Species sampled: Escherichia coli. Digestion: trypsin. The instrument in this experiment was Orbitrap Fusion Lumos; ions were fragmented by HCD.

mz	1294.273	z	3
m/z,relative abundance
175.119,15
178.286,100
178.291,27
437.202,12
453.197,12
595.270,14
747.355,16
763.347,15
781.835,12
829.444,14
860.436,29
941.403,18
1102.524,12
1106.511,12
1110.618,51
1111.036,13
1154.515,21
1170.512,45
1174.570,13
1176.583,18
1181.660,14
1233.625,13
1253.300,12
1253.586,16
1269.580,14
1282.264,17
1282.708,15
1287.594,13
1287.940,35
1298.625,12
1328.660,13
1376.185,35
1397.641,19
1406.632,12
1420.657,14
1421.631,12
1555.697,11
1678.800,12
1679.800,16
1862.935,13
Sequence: SGM[+15.9949]NPFLLDSEDVFIDLLTDSGTGAVTQSMQAAM[+15.9949]MR - 45%; SGM[+15.9949]NPFLLDSEDVFIDLLTDSGTGAVTQSMQAAMM[+15.9949]R - 40%
The site of the modification is ambiguous.
Species: Escherichia coli
Observed mass: 3879.797 Da
Interpreted peaks, assuming the first: y_1 = 175.119 | y_3 = 453.197 | y_5 = 595.270 | b_7 = 763.347 | y_8 = 941.403 | y_10-CH4SO = 1106.511 | y_10 = 1170.512 | y_11 = 1269.580 | y_13 = 1397.641 | b_13 = 1421.631 | y_15 = 1555.697